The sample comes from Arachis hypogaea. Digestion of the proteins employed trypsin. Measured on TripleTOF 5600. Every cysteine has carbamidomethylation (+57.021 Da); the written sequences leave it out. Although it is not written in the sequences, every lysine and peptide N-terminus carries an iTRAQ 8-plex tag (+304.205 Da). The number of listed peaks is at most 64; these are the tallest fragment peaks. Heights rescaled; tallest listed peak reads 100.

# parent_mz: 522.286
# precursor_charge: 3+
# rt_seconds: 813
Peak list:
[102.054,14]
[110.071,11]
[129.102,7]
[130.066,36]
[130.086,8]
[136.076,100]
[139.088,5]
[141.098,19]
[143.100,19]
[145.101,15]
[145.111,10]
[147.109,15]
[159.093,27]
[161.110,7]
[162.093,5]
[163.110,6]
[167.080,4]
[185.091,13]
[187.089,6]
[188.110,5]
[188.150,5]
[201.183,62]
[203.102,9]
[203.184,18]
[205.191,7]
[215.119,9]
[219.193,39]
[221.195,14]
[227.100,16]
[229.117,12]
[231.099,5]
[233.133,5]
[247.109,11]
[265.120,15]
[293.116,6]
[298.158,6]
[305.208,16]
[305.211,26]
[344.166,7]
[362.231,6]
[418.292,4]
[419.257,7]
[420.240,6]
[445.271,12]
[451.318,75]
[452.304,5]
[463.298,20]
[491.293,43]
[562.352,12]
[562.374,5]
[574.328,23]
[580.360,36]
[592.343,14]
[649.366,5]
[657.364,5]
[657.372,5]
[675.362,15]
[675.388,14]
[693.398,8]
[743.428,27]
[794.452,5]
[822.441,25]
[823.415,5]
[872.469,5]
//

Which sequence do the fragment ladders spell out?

A neutral mass of 1563.836 Da follows from the precursor at m/z 522.286 with charge 3+.

The y-ion series, read from the C-terminus, with a start of 19.018 (water plus a proton):
y1 451.318: +432.300 = K(+304.21)
y2 580.360: +129.042 = E
y3 743.428: +163.068 = Y
y4 872.469: +129.041 = E
What remains between the final y ion and the whole peptide (MH+)? 692.37 = a gap of unknown composition

b ladder as read from the N-terminus, with a proton (1.007) as the base:
b1 491.293: +490.286 = W with the terminal +304.21
b2 592.343: +101.050 = T
b3 693.398: +101.055 = T
b4 822.441: +129.043 = E
Gap from the last b ion to MH+ - H2O: 724.39 = a gap of unknown composition

Sequence matched: WTTEYEK (theoretical mass 1563.839 Da).

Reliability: near certain, 99%
Labelled peaks: 102.054 (immonium E); 136.076 (immonium Y); 159.093 (immonium W); 185.091 (internal TT-H2O); 203.102 (internal TT); 231.099 (internal TE); 265.120 (internal EY-CO); 293.116 (internal EY); 451.318 (y1); 463.298 (a1); 491.293 (b1); 562.352 (y2-H2O); 574.328 (b2-H2O); 580.360 (y2); 592.343 (b2); 675.388 (b3-H2O); 693.398 (b3); 743.428 (y3); 822.441 (b4); 872.469 (y4)